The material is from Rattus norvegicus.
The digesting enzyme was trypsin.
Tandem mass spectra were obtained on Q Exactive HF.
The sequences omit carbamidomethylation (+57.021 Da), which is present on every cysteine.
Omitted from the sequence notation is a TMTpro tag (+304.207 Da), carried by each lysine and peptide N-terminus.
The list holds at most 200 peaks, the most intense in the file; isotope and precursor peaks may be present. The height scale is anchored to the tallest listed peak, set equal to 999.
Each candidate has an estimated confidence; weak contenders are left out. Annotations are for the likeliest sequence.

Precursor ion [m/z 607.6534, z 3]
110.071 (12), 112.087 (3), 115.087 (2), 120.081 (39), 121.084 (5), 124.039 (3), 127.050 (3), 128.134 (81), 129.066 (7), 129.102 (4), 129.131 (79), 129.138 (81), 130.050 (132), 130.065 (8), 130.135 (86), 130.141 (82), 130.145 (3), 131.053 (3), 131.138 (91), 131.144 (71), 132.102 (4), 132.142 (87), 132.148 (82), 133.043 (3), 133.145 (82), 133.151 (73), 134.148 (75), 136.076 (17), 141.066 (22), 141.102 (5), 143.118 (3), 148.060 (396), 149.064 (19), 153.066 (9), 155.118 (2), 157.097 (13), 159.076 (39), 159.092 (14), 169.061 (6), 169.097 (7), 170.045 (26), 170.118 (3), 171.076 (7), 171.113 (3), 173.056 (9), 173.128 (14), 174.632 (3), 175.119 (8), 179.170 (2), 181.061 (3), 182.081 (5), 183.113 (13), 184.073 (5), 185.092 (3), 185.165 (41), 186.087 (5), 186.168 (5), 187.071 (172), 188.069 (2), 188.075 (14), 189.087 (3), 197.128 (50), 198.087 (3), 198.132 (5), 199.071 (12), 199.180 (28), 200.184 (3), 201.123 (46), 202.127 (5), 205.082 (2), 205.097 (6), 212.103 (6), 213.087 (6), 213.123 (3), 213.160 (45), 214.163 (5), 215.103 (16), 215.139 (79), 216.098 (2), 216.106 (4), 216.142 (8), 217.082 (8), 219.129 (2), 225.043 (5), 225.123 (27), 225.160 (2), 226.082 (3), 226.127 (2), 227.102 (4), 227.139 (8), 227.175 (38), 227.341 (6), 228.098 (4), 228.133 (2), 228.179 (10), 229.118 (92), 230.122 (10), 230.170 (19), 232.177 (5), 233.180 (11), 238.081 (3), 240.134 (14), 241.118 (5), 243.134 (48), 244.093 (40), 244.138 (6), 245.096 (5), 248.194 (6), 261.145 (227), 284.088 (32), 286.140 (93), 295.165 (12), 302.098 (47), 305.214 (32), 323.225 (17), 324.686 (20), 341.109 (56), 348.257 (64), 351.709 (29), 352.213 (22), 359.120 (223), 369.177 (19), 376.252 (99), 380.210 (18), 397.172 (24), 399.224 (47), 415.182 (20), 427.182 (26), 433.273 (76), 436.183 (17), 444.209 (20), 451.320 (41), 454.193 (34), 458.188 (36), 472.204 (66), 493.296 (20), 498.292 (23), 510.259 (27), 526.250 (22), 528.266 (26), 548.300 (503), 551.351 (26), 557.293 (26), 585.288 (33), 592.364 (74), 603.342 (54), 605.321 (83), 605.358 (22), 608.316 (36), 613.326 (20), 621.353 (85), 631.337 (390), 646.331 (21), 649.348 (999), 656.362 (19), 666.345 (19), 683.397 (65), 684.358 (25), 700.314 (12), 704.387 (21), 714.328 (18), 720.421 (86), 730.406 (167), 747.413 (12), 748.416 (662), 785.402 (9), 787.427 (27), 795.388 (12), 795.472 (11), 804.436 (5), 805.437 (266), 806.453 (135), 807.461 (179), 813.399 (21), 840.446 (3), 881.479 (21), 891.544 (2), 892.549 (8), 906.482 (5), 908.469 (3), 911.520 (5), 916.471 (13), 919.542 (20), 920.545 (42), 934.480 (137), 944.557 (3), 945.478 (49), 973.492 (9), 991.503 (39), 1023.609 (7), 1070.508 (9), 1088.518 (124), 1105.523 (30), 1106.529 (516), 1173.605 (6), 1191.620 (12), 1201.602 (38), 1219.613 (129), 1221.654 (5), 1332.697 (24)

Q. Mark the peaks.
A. 148.060 = y1, 261.145 = y2, 376.252 = b1, 433.273 = b2, 548.300 = b3, 649.348 = b4, 748.416 = b5, 805.437 = b6, 934.480 = b7, 991.503 = b8, 1106.529 = b9, 1219.613 = b10, 1332.697 = b11, 130.050 = y1-H2O, 243.134 = y2-H2O, 631.337 = b4-H2O, 730.406 = b5-H2O, 787.427 = b6-H2O, 916.471 = b7-H2O, 973.492 = b8-H2O, 1088.518 = b9-H2O, 1201.602 = b10-H2O, 348.257 = a1, 621.353 = a4, 720.421 = a5, 906.482 = a7, 1191.620 = a10, 129.102 = VG-CO internal, 157.097 = VG internal, 159.076 = GE-CO internal, 169.061 = GE-H2O internal, 173.056 = GD internal, 173.128 = TV-CO internal, 183.113 = TV-H2O internal, 185.165 = LV-CO internal, 187.071 = GE internal, 189.087 = DT-CO internal, 199.071 = DT-H2O internal, 199.180 = LL-CO internal, 201.123 = TV internal, 213.160 = LV internal, 217.082 = DT internal, 226.082 = GEG-H2O internal, 227.175 = LL internal, 229.118 = DL internal, 244.093 = GEG internal, 284.088 = EGD-H2O internal, 286.140 = VGE internal, 302.098 = EGD internal, 359.120 = GEGD internal, 399.224 = GDLL internal, 415.182 = EGDL internal, 305.214 = cleaved tag, 128.134 = reporter, 129.131 = reporter, 129.138 = reporter, 130.135 = reporter, 130.141 = reporter, 130.145 = reporter, 131.138 = reporter, 131.144 = reporter, 132.142 = reporter, 132.148 = reporter, 133.145 = reporter, 133.151 = reporter, 134.148 = reporter, 149.064 = y1 isotope, 186.168 = LV-CO internal isotope, 188.075 = GE internal isotope, 200.184 = LL-CO internal isotope, 202.127 = TV internal isotope, 214.163 = LV internal isotope, 230.122 = DL internal isotope, 244.138 = y2-H2O isotope, 245.096 = GEG internal isotope

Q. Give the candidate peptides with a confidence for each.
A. AGDTVGEGDLLVELE [0.99]